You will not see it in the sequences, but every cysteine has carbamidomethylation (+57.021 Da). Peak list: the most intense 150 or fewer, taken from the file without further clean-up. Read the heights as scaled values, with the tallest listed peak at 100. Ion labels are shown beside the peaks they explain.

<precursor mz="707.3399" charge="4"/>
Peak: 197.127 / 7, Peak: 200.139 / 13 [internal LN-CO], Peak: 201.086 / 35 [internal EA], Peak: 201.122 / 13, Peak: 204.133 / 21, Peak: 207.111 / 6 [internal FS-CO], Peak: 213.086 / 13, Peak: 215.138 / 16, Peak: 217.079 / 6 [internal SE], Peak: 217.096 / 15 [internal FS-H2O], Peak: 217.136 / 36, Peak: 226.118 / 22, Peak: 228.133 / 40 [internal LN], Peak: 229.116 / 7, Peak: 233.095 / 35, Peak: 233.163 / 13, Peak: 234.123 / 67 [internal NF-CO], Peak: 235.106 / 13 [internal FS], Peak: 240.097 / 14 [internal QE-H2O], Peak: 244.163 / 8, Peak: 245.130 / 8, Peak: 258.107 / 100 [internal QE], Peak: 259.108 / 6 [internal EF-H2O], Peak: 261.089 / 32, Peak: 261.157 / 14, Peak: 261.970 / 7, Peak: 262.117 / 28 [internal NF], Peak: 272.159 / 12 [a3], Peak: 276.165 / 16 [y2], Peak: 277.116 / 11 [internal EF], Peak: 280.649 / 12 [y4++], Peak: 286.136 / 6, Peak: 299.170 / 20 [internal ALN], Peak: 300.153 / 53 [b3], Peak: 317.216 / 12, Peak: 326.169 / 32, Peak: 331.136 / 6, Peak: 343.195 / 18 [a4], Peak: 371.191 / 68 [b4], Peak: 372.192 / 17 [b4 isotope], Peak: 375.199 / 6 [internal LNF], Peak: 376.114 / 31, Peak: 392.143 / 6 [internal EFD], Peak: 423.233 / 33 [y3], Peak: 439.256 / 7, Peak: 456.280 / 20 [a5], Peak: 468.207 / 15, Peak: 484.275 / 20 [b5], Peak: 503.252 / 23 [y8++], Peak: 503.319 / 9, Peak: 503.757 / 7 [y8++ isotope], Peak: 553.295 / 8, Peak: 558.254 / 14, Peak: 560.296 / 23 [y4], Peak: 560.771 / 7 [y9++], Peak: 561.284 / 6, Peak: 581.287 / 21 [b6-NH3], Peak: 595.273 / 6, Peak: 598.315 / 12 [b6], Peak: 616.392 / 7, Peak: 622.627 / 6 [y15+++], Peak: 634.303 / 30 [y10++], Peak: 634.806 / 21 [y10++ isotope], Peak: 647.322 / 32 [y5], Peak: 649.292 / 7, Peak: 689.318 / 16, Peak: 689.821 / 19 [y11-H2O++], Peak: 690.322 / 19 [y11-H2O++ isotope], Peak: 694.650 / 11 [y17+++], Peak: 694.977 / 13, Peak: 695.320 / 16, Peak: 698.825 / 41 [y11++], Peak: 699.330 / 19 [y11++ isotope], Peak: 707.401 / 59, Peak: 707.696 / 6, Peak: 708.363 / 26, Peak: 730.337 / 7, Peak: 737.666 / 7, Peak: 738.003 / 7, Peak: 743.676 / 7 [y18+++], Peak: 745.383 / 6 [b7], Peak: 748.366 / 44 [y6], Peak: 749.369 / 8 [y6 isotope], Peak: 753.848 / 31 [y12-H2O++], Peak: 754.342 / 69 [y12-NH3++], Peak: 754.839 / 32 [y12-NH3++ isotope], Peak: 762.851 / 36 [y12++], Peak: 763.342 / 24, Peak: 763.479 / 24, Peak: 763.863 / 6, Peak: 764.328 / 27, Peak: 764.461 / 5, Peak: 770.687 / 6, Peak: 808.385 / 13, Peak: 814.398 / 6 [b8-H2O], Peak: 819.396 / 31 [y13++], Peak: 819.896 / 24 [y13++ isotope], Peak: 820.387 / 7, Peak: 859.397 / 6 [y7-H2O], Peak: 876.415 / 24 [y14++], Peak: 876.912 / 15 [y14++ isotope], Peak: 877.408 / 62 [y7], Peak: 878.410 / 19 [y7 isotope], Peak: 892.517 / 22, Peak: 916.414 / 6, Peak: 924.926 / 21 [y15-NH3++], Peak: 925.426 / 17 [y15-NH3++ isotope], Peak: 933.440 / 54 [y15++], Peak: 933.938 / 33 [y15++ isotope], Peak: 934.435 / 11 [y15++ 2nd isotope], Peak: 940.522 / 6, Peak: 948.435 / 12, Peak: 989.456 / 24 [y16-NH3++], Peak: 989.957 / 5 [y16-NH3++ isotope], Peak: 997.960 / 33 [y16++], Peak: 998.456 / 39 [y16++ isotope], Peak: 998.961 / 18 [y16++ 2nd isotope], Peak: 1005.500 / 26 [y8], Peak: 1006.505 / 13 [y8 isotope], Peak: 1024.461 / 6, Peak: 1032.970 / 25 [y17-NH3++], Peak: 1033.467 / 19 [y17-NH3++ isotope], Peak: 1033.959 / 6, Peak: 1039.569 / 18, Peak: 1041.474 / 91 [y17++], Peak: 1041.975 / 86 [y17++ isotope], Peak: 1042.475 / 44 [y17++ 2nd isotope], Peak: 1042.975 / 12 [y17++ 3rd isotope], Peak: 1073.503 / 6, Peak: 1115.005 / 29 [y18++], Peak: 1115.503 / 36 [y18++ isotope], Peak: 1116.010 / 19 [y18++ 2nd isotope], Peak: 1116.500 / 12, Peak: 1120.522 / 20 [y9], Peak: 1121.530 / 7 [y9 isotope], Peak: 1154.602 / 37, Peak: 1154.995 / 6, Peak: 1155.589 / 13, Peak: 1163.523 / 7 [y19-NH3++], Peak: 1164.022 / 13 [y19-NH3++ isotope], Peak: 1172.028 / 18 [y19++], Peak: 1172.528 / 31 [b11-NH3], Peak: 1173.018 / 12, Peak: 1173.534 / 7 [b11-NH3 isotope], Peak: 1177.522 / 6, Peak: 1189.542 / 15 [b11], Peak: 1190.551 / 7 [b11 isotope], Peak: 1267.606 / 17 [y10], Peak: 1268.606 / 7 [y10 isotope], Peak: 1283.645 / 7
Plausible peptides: {"LGEALNFSENNLQEFDKETSHFTR": "confident, 99%"}
Formula: C123H184N34O43; Precursor mass error: +1.7 ppm; Intensity explained: 72%; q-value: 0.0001; Measured neutral mass: 2825.330 Da; Order not fixed by the main ion series: L1-E3, T23-R24
Probably mixed in: MEDFEFLSVLGK/2 at m/z 707.85, with 204.133 -> y2, 261.089 -> b2, 317.216 -> y3, 376.114 -> b3, 503.319 -> y5, 1154.602 -> y10, 1283.645 -> y11

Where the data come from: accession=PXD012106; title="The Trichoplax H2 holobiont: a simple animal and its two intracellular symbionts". organism=Trichoplax sp. H2. The digesting enzyme was trypsin. Note that the data were acquired on Q Exactive with HCD fragmentation.